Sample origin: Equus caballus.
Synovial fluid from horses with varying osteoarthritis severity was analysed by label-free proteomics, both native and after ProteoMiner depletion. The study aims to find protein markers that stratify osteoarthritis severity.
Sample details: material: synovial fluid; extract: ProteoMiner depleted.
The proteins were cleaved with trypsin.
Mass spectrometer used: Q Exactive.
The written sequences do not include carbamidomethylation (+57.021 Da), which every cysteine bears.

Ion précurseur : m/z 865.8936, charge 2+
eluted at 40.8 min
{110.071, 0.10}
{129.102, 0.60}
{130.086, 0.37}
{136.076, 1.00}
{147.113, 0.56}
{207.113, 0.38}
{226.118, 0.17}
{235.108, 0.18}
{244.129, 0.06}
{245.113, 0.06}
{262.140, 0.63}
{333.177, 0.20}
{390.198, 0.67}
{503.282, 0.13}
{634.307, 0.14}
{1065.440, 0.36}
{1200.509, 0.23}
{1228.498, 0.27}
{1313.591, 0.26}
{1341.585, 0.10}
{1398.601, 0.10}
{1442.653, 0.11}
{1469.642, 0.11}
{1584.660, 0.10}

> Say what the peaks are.
136.076	immonium Y
390.198	y4
262.140	y2
129.102	y1-H2O
147.113	y1
207.113	a2
130.086	y1-NH3
1065.440	b9
1228.498	b10
1313.591	a11
1200.509	a10
333.177	y3
235.108	b2
634.307	y11 2+
503.282	y5
1469.642	b13
1584.660	b14
1398.601	b12
1341.585	b11
245.113	y2-NH3
244.129	y2-H2O

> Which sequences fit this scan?
AYNDMREANYIGADK - high, 99%

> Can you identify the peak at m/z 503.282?
m/z 503.282: y5, the last 5 residues (IGADK), charge 1+.

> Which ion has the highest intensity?
Identity of m/z 136.076: immonium Y - the immonium ion of tyrosine.

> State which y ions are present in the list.
y1, y2, y3, y4, y5 and y11.

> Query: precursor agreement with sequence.
Computed m/z 865.8938, giving -0.2 ppm error.